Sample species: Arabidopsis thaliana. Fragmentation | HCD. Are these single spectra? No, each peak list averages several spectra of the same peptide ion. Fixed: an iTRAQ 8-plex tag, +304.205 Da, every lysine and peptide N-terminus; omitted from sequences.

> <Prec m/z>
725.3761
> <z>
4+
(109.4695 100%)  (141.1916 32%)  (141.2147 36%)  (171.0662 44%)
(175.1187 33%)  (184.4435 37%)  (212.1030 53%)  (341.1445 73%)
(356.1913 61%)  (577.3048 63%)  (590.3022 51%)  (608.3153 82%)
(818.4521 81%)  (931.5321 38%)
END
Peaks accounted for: {"175.12": "y1", "212.10": "int. PN", "341.14": "int. PNE", "356.19": "y3-NH3", "577.30": "y5", "590.30": "b3-H2O", "608.32": "b3", "818.45": "b5", "931.53": "b6"}
Assignment: SESPIITPNELAEADGFVFGFPTR - about even, 60%